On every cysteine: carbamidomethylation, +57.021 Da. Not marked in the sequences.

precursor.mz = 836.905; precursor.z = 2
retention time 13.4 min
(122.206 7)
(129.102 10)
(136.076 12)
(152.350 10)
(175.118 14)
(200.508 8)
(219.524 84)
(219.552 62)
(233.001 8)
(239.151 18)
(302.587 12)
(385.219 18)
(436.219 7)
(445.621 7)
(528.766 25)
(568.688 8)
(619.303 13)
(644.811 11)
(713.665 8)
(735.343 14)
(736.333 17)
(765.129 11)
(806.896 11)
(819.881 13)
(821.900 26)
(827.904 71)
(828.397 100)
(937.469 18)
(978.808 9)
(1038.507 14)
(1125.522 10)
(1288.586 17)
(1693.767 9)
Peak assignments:
* 828.397 = prec-NH3(2+)
* 827.904 = prec-H2O(2+)
* 528.766 = b9-H2O(2+)
* 937.469 = b8
* 385.219 = b3
* 736.333 = y6
* 1288.586 = y11
* 175.118 = y1
* 1038.507 = y9
* 619.303 = b10(2+)
* 136.076 = Imm-Y
* 644.811 = y11(2+)
* 1125.522 = y10
* 436.219 = y4
Best match: (+42.01)-SVRYSSSKHYSSSR (90%)
Molecular formula: C70H109N23O25 | Source protein: Keratin, type I cytoskeletal 10 (KRT10, P13645) | Position in protein: 2-15 | Precursor neutral mass: 1671.795 Da | Order taken from the database: S1-R3, S6-K8, H9-Y10

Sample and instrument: Sample species: Plasmodium falciparum D10. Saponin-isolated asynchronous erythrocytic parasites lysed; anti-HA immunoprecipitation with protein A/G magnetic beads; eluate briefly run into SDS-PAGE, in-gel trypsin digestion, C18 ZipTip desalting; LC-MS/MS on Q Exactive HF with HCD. Experimental condition: strain: D10; material: asexual erythrocytic stage parasites (saponin-isolated); genotype: expressing HA-tagged PfNEDD8; treatment: anti-HA immunoprecipitation; medium: RPMI1640-albumax in human erythrocytes; time: asynchronous culture; extract: anti-HA immunoprecipitate, in-gel trypsin digest. Cleaved with trypsin. Fragmentation: HCD; instrument: Q Exactive HF.